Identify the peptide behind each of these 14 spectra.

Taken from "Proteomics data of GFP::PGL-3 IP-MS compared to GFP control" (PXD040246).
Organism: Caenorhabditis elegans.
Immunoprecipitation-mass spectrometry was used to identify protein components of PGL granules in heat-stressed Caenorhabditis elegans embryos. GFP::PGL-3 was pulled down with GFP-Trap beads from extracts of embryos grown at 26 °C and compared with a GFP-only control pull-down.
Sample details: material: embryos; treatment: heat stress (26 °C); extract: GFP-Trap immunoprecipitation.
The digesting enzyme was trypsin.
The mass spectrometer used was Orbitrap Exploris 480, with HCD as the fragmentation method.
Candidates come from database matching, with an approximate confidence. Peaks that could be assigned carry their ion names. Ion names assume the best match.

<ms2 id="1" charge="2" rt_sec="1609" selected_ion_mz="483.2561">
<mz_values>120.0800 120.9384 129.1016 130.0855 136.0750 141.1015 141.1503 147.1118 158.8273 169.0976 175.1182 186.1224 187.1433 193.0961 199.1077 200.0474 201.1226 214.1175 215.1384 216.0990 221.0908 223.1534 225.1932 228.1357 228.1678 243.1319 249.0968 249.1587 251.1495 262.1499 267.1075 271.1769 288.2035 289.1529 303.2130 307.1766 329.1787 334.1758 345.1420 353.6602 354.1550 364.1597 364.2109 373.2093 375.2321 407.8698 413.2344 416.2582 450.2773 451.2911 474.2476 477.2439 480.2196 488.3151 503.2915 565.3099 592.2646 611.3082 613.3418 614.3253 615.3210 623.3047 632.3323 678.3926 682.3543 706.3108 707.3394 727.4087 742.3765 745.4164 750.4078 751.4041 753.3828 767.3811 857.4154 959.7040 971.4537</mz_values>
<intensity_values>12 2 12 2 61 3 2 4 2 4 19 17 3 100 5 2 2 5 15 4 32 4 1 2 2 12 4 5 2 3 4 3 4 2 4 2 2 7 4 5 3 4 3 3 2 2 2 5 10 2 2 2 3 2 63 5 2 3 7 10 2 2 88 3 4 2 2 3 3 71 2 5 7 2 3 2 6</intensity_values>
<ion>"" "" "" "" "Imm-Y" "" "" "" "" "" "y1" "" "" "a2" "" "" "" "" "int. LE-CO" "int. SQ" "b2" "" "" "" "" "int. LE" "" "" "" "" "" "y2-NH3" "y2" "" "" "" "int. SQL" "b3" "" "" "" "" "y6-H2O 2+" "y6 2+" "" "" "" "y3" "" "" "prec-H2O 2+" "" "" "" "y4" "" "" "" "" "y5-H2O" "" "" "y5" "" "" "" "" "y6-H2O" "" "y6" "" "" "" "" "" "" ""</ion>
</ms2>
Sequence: GYLESQLR (0.99)
Precursor error: -0.2 ppm
From protein: Ubiquitin conjugation factor E4 ufd-2 (ufd-2, Q09349)

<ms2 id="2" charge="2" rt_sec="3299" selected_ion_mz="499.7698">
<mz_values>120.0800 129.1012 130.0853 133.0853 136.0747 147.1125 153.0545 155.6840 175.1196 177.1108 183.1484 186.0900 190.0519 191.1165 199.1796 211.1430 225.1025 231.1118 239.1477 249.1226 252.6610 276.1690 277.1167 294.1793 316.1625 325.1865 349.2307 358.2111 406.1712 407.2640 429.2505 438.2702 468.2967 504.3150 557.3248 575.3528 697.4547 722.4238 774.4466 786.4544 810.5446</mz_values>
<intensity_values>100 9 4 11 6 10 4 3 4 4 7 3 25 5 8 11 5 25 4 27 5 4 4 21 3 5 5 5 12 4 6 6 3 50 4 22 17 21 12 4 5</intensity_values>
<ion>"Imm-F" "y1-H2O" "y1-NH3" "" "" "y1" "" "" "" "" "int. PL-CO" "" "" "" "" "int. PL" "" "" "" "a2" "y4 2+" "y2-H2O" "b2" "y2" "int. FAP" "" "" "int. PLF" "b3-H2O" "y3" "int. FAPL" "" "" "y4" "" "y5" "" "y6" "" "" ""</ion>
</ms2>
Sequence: EFFAPLFK (0.99)
Precursor error: -2.3 ppm
From protein: Nuclear Pore complex Protein (npp-3, Q21436)

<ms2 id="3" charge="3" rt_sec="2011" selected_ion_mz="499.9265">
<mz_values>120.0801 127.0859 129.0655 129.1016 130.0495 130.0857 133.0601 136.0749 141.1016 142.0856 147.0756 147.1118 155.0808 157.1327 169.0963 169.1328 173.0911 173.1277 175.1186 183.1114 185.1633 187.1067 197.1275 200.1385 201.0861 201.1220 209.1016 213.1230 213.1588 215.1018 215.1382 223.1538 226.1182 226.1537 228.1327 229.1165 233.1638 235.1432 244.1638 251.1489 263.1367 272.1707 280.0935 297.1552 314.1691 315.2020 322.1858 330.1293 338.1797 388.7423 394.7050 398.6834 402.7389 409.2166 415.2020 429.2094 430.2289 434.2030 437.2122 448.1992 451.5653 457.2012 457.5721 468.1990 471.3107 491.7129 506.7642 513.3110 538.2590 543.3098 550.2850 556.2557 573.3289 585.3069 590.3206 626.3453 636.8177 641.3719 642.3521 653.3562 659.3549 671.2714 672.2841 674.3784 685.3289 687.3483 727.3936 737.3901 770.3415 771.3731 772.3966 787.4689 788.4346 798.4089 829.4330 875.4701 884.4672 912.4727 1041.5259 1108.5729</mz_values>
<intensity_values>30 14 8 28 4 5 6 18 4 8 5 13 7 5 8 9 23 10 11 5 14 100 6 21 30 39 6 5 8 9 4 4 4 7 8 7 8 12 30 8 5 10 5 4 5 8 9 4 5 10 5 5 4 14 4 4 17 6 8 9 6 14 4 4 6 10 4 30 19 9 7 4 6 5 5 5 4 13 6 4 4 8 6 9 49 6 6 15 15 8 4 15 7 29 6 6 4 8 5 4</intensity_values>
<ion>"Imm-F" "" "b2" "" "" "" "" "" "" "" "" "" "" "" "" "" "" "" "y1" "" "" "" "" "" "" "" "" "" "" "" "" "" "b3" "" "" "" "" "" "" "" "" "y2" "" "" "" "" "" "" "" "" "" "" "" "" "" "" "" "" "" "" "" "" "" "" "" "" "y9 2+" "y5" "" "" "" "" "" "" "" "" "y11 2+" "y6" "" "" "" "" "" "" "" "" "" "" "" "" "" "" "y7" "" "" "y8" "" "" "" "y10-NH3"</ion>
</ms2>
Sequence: AGPM(+15.99)LHSFQGALPR (0.90)
Precursor error: +1.2 ppm
From protein: carnitine O-palmitoyltransferase (cpt-1, Q9U2F2)

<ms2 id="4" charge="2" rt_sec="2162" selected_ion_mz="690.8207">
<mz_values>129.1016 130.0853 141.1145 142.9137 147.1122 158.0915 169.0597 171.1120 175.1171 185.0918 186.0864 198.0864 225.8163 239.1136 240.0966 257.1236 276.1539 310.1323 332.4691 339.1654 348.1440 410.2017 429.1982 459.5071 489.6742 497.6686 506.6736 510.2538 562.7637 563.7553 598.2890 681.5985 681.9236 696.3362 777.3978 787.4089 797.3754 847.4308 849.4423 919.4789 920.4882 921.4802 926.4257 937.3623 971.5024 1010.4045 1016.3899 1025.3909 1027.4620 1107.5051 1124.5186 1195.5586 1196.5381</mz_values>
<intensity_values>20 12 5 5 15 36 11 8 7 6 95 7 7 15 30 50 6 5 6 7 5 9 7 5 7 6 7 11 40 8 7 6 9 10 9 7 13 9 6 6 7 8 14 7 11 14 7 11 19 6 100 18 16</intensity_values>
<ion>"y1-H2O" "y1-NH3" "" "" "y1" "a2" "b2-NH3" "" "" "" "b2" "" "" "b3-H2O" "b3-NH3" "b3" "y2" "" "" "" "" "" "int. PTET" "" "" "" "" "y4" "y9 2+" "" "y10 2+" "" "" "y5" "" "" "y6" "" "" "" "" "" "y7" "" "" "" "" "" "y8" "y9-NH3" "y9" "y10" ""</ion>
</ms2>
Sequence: NAAPTETWSFEK (0.90)
Precursor error: -6.4 ppm
From protein: WD_REPEATS_REGION domain-containing protein (CELE_Y39G10AR.9, Q95XR3)

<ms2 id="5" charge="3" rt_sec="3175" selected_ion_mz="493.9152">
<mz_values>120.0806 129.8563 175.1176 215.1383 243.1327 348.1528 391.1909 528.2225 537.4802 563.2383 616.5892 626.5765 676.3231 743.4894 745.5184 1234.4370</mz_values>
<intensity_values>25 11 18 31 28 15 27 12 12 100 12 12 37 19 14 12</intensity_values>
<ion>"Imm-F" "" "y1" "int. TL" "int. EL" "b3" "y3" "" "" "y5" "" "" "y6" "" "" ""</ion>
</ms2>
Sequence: FAELETLLGDTDR (0.90)
Precursor error: -1.0 ppm
From protein: Pre-mRNA-splicing factor Syf1/CRNKL1-like C-terminal HAT-repeats domain-containing protein (syf-3, A9D4S6)

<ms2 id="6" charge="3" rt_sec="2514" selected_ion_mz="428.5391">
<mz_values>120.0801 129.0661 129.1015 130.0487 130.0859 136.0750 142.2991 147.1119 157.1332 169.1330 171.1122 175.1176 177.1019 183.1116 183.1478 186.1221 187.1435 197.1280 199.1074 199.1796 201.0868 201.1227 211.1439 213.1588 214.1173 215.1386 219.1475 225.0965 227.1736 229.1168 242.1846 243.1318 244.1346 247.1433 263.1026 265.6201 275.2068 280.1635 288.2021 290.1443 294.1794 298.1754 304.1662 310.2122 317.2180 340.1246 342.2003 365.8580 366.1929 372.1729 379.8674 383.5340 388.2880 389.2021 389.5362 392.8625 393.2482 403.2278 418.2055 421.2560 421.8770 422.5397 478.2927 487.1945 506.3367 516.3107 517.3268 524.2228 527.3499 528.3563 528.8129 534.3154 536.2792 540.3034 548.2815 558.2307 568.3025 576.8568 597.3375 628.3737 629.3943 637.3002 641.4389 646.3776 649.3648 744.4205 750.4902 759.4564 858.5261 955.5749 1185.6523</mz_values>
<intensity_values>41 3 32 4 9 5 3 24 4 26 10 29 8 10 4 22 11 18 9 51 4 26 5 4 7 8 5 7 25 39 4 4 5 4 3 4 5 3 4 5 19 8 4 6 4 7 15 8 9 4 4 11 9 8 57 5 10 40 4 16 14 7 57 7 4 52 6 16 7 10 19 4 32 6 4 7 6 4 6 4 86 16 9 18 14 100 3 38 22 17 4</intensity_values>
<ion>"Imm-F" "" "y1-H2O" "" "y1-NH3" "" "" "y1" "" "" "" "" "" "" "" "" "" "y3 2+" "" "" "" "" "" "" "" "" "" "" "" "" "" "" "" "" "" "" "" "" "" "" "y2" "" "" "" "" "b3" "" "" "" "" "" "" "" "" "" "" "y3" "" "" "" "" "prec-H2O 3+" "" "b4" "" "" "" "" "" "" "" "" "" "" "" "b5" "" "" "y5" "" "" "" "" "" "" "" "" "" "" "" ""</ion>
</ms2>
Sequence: DSHFAEGFVFK (0.90)
Precursor error: -2.2 ppm
From protein: E3 UFM1-protein ligase 1 homolog (ufl-1, Q17750)

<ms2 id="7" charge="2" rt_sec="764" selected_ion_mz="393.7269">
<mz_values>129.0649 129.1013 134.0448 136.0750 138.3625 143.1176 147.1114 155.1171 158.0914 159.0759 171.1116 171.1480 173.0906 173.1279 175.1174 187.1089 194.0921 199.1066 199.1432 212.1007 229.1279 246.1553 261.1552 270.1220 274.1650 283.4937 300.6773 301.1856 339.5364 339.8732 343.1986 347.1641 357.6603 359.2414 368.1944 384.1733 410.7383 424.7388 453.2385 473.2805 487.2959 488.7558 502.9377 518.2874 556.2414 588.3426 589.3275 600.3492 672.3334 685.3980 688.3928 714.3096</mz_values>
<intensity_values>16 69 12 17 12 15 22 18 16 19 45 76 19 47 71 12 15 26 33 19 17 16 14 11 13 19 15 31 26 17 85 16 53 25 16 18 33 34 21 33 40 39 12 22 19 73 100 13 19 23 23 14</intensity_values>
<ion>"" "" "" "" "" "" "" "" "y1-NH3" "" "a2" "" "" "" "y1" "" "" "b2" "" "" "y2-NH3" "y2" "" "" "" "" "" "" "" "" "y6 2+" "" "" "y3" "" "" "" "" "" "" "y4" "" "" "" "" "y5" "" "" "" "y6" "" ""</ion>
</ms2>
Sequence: TPTQLAR (0.95)
Precursor error: -0.4 ppm
From protein: Vacuolar H ATPase (vha-20, Q9XTY9)

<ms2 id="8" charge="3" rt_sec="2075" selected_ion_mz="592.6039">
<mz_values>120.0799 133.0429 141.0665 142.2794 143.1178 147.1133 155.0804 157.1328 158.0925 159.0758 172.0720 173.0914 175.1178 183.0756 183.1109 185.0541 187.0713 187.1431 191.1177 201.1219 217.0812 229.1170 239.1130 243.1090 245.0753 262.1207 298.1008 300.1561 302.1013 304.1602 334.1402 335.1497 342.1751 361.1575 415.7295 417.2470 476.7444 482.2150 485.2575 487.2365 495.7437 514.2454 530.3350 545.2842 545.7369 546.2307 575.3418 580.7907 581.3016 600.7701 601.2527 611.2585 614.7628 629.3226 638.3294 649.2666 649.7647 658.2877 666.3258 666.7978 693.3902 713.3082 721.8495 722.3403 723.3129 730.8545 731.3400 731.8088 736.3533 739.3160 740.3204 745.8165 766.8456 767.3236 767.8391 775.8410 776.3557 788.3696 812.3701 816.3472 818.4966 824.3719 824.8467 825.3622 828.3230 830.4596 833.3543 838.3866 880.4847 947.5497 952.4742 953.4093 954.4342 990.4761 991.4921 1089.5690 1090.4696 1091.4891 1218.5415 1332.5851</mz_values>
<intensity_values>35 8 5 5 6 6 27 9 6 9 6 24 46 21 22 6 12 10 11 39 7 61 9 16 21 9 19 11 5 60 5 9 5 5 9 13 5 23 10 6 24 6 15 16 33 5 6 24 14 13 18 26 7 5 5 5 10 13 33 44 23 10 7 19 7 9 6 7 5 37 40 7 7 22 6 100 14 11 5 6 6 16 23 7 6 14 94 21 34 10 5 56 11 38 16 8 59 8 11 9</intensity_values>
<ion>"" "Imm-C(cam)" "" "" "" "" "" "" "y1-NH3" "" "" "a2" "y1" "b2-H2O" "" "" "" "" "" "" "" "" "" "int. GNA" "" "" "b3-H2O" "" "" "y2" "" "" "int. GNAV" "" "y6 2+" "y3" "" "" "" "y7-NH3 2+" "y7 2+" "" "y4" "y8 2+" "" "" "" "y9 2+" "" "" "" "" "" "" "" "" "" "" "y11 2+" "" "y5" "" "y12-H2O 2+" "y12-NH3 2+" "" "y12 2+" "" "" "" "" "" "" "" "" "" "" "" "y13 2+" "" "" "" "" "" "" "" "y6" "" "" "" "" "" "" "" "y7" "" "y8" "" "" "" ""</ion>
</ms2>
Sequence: EADEGNAVC(+57.02)HYLIER (0.99)
Precursor error: -2.6 ppm
From protein: Cell death abnormality protein 2 (ced-2, Q9NHC3)

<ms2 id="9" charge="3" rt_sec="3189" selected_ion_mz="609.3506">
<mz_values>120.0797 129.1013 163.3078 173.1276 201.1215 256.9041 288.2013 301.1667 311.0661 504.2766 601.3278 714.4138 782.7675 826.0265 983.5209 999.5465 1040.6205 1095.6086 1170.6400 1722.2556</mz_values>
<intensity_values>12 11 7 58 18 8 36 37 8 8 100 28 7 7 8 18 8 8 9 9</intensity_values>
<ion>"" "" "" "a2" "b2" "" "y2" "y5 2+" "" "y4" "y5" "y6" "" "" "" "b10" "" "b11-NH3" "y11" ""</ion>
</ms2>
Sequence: SILDKVTANGLLPTDLR (0.90)
Precursor error: -0.5 ppm
From protein: Protein phosphatase ppm-1.A (ppm-1.A, Q19775)

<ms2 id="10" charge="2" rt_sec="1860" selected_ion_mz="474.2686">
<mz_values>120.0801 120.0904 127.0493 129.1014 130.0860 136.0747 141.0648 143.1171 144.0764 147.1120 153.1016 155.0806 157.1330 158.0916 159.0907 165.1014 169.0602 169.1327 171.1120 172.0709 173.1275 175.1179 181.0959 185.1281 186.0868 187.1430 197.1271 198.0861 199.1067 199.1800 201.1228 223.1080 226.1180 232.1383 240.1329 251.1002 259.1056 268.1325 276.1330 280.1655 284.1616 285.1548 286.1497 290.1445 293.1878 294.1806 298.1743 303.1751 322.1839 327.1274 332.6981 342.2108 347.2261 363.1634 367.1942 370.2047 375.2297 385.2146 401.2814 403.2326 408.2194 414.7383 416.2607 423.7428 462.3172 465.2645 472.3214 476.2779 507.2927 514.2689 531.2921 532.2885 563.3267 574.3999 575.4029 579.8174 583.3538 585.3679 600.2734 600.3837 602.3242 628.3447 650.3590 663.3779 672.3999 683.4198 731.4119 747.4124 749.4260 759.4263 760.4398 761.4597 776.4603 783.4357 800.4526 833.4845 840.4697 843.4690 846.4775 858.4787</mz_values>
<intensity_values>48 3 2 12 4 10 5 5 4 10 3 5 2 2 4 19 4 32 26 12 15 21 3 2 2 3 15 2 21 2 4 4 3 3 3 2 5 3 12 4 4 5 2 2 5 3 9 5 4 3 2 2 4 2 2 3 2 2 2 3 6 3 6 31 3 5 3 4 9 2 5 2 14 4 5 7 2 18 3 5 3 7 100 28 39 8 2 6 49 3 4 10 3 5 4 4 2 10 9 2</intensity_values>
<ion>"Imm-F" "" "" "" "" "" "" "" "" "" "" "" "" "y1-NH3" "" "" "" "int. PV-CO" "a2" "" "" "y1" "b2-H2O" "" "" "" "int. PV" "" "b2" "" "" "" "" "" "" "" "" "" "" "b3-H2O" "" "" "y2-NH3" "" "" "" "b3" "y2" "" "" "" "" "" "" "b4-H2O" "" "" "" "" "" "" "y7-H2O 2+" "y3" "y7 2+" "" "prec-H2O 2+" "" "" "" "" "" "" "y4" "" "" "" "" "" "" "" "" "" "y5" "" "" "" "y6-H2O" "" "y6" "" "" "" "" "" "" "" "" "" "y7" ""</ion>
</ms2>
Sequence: TPVSFIQR (0.99)
Precursor error: -1.0 ppm
From protein: Uncharacterized RING finger protein C32D5.10 (C32D5.10, Q09268)

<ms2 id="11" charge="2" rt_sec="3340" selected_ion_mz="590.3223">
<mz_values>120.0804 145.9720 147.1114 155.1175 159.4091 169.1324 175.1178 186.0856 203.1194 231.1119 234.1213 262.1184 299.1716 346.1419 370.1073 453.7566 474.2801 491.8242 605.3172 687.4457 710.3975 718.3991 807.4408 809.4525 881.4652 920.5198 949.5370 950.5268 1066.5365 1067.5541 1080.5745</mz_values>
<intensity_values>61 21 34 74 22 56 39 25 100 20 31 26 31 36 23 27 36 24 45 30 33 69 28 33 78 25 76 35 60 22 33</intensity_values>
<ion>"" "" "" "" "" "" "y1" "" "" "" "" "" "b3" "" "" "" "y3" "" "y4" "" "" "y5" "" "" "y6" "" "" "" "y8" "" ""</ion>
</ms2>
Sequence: LGQYLMWLR (0.99)
Precursor error: +2.6 ppm
From protein: NADAR domain-containing protein (sna-3, Q9GYR5)

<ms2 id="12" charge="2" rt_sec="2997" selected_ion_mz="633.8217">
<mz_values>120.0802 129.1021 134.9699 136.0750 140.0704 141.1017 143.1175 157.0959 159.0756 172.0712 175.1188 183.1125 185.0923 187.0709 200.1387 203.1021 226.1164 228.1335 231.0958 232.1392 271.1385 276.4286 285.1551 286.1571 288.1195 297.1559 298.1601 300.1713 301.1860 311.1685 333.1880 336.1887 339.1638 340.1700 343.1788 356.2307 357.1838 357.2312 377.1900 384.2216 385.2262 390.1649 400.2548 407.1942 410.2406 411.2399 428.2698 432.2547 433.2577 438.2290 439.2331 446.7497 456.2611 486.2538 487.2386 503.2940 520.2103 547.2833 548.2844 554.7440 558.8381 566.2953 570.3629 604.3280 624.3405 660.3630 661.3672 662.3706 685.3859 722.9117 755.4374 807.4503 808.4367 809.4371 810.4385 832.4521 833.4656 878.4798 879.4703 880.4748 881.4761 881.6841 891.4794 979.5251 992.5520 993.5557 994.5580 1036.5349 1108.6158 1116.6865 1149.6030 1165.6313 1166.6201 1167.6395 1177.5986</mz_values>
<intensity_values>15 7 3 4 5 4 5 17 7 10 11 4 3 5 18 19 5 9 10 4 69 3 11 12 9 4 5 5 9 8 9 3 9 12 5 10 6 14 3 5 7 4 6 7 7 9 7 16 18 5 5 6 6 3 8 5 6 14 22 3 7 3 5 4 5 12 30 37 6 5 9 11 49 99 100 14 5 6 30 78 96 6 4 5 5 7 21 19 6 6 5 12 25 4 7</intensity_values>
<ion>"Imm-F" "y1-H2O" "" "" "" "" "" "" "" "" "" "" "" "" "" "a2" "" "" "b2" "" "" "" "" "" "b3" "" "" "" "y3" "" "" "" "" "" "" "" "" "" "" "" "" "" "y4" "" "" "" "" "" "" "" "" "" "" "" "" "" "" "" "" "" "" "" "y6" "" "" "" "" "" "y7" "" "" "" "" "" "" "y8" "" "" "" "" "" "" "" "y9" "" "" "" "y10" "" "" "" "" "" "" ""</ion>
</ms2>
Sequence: TEGFFDGLVGPK (0.90)
Precursor error: -0.3 ppm
From protein: WD repeat-containing protein 55 (3E324, G5EEZ4)

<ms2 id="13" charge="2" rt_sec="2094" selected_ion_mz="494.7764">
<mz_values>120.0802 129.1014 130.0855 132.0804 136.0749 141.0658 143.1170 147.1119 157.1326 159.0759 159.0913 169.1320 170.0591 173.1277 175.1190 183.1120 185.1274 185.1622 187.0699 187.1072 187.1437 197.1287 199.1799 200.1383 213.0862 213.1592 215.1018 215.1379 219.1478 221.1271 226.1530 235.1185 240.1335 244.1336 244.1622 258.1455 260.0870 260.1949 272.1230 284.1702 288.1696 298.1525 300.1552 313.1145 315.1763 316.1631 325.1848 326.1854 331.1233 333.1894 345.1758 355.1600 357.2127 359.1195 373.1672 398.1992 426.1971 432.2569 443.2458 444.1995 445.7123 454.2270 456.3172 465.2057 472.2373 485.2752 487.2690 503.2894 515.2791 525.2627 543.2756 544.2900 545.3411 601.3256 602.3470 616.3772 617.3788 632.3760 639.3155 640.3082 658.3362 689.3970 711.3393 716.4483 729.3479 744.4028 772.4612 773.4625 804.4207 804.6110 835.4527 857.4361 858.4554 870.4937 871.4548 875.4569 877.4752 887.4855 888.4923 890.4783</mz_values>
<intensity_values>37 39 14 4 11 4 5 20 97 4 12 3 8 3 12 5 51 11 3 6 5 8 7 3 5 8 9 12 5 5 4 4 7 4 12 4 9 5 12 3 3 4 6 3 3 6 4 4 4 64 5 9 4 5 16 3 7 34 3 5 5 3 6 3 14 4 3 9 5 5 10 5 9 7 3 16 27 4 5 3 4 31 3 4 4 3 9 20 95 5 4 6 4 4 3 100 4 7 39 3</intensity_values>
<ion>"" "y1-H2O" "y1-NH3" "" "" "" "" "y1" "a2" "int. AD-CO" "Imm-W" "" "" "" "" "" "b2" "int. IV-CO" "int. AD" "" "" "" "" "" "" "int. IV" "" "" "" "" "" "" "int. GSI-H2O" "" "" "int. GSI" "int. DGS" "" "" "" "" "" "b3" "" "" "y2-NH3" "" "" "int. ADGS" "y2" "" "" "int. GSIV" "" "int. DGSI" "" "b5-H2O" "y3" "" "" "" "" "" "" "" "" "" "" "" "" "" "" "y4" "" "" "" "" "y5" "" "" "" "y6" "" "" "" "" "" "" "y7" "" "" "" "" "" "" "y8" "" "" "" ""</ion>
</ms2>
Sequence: IADGSIVWK (0.99)
Precursor error: -0.7 ppm
From protein: Uncharacterized protein EEED8.3 (EEED8.3, Q09294)

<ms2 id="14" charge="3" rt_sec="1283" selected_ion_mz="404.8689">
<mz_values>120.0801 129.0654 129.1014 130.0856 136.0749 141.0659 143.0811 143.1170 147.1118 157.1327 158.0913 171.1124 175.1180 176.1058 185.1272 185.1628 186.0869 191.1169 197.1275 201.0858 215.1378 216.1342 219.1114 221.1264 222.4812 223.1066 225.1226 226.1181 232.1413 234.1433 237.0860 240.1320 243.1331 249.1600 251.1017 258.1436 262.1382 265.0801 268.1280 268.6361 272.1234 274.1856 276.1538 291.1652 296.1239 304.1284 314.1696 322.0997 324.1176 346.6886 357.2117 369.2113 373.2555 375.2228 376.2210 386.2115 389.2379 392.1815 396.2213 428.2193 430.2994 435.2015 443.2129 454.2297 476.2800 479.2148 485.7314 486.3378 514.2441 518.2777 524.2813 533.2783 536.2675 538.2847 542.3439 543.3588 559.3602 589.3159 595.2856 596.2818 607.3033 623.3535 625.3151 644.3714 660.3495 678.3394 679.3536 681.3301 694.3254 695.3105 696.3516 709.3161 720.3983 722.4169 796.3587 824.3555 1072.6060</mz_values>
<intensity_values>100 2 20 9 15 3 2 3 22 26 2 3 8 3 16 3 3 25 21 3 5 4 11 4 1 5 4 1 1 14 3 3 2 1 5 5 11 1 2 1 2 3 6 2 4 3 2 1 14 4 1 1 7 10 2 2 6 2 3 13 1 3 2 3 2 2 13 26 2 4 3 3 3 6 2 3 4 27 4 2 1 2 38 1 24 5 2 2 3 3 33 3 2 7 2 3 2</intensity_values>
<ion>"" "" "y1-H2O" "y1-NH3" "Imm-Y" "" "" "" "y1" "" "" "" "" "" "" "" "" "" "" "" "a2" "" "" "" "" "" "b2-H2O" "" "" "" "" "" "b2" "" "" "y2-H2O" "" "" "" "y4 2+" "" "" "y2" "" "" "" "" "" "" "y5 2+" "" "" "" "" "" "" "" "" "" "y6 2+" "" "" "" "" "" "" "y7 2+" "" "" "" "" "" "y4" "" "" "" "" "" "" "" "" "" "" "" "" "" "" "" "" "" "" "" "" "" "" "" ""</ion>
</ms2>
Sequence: ELDYRPYEK (0.90)
Precursor error: +2.2 ppm
From protein: Coronin-7 (pod-1, K8ESK9)